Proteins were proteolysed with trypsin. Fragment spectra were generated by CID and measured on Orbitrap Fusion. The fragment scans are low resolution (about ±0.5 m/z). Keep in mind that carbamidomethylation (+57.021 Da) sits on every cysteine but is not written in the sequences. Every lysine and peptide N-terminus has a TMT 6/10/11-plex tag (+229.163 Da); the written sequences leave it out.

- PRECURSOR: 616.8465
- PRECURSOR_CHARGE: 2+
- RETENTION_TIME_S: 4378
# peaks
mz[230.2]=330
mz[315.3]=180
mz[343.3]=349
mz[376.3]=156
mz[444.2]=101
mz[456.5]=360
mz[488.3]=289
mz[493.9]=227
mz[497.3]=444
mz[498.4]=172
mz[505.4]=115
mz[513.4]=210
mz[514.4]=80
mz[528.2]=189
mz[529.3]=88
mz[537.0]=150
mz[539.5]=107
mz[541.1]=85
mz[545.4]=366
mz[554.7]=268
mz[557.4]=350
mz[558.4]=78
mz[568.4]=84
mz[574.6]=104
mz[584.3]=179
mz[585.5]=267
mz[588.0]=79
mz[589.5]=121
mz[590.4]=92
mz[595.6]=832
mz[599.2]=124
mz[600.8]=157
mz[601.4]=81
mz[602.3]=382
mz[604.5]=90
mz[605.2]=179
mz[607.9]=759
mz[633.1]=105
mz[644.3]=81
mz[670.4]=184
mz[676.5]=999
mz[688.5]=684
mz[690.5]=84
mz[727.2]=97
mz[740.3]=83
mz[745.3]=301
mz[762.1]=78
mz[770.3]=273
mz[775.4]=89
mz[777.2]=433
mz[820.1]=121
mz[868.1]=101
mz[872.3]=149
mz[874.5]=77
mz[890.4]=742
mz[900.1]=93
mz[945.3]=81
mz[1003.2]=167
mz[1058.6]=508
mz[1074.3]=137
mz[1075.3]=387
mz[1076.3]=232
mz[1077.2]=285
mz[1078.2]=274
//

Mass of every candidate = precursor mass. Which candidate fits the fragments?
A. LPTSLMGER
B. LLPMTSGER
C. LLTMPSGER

Pick C, LLTMPSGER.

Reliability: 99%
Peak identities:
y(6): 676.5
p-H2O++: 607.9
y(8): 890.4
b(4): 688.5
b(8): 1058.6
y(7): 777.2
y(5): 545.4
b(2): 456.5
b(3): 557.4
b(1): 343.3
y(5)-NH3: 528.2
b(4)-H2O: 670.4
a(1): 315.3
b(3)-H2O: 539.5
b(3) isotope: 558.4